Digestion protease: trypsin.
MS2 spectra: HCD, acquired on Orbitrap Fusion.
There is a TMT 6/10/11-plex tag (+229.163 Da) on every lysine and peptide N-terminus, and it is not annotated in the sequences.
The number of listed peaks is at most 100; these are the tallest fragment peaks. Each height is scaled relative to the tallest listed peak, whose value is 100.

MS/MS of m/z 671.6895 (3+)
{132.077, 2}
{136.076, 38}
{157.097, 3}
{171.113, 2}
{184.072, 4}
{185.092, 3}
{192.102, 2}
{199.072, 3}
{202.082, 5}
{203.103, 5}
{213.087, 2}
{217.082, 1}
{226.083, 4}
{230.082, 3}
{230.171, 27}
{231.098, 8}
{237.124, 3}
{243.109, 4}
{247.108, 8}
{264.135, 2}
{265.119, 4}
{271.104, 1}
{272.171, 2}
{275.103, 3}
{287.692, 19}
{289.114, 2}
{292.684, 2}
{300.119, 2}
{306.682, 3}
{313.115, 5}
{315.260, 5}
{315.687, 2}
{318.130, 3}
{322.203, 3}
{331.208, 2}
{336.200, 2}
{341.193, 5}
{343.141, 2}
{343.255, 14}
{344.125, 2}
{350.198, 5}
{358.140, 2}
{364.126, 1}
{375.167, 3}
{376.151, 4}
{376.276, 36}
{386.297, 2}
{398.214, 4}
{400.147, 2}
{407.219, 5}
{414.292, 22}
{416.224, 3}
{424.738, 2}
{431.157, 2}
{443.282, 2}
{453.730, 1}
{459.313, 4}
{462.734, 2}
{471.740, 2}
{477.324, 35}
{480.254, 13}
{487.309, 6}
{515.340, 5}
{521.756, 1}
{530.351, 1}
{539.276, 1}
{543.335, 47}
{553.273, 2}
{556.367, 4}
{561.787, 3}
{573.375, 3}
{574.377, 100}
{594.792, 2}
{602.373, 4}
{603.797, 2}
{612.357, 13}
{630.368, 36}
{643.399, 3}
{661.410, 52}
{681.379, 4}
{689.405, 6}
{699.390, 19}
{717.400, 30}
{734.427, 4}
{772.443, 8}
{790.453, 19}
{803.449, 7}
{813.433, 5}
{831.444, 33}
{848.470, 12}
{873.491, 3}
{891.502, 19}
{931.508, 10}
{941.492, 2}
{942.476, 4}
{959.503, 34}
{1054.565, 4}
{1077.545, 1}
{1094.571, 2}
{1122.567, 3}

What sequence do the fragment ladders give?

Precursor (3+) at m/z 671.6895: neutral mass 2012.047 Da.

y series, read from the C-terminus, beginning at water plus a proton (19.018):
y1 376.276: +357.258 = K(+229.16)
y2 477.324: +101.048 = T
y3 574.377: +97.053 = P
y4 661.410: +87.033 = S
y5 790.453: +129.043 = E
y6 891.502: +101.049 = T
y7 1054.565: +163.063 = Y
Between the last y ion and the whole peptide (MH+): 958.49 = a gap that this step does not resolve

The b-ion series, read from the N-terminus, with a start of 1.007 (one proton):
b1 343.255: +342.248 = L/I with the terminal +229.16
b2 414.292: +71.037 = A
b3 543.335: +129.043 = E
b4 630.368: +87.033 = S
b5 717.400: +87.032 = S
b6 831.444: +114.044 = N
b7 959.503: +128.059 = Q
b8 1122.567: +163.064 = Y

The matching peptide is LAESSNQYTESPTK; 2012.047 Da is its calculated mass. Telling L from I takes more than these masses.

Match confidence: confident, 99%
Matched peaks: 136.08 [Imm-Y] | 157.10 [internal SP-CO] | 184.07 [internal SN-H2O] | 185.09 [internal SP] | 199.07 [internal ES-H2O] | 202.08 [internal SN] | 203.10 [internal TE-CO] | 213.09 [internal TE-H2O] | 217.08 [internal ES] | 230.17 [tag ion] | 231.10 [internal TE] | 237.12 [internal YT-CO] | 243.11 [internal NQ] | 247.11 [internal YT-H2O] | 265.12 [internal YT] | 271.10 [internal SSN-H2O] | 287.69 [y3^2] | 289.11 [internal SSN] | 300.12 [internal TES-H2O] | 315.26 [a1] | 318.13 [internal TES] | 322.20 [y4-H2O^2] | 331.21 [y4^2] | 343.26 [b1] | 376.28 [y1] | 386.30 [a2] | 414.29 [b2] | 459.31 [y2-H2O] | 477.32 [y2] | 515.34 [a3] | 543.34 [b3] | 556.37 [y3-H2O] | 574.38 [y3] | 602.37 [a4] | 612.36 [b4-H2O] | 630.37 [b4] | 643.40 [y4-H2O] | 661.41 [y4] | 689.41 [a5] | 699.39 [b5-H2O] | 717.40 [b5] | 772.44 [y5-H2O] | 790.45 [y5] | 803.45 [a6] | 813.43 [b6-H2O] | 831.44 [b6] | 873.49 [y6-H2O] | 891.50 [y6] | 931.51 [a7] | 941.49 [b7-H2O] | 942.48 [b7-NH3] | 959.50 [b7] | 1054.57 [y7] | 1094.57 [a8] | 1122.57 [b8]